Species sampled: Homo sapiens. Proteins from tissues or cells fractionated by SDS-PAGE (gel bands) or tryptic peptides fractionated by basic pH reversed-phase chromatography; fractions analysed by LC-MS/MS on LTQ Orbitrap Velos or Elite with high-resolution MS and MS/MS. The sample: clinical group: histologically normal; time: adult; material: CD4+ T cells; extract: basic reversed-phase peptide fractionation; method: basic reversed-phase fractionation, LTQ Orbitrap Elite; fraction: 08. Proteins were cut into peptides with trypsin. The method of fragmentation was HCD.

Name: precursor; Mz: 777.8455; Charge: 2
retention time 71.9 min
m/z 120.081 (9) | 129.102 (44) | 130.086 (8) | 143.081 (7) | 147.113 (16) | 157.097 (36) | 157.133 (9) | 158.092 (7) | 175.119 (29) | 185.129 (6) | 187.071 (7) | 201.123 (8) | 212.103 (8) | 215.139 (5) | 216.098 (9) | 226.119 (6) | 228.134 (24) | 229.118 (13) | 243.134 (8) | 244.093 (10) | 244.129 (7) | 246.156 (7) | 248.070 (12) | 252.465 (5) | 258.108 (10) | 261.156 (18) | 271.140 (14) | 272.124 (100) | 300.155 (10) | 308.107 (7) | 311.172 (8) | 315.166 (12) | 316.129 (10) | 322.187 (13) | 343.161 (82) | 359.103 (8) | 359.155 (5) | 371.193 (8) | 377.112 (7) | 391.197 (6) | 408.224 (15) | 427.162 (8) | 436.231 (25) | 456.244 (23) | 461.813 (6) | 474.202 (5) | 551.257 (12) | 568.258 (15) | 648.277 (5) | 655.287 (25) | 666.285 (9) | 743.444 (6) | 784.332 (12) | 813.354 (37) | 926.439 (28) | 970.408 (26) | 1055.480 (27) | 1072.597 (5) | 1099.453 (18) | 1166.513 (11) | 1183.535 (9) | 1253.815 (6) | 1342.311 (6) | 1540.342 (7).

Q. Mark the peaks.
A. y(1) at 147.113 | y(2) at 261.156 | y(3) at 408.224 | y(4) at 568.258 | y(5) at 655.287 | y(6) at 784.332 | y(7) at 970.408 | y(8) at 1099.453 | b(1) at 157.097 | b(2) at 272.124 | b(3) at 343.161 | b(4) at 456.244 | y(1)-17 at 130.086 | y(3)-17 at 391.197 | a(1) at 129.102 | a(2) at 244.129 | a(3) at 315.166 | internal AL-28 at 157.133 | internal AL at 185.129 | internal DA at 187.071 | internal LE-28 at 215.139 | internal LE at 243.134 | internal SC(cam) at 248.070 | internal DAL at 300.155 | internal C(cam)F at 308.107 | internal EW at 316.129 | internal ESC(cam)-18 at 359.103 | internal ESC(cam) at 377.112 | F immonium at 120.081

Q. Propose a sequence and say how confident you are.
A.
1. (carb)-LDALEWESC(cam)FNK, probability 0.99

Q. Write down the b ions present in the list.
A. b1, b2, b3 and b4.

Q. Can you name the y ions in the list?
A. y1, y2, y3, y4, y5, y6, y7 and y8.

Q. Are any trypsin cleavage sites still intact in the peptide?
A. None.

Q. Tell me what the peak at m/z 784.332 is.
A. The peak at m/z 784.332 is y(6): the last 6 residues (ESCFNK), charge 1+.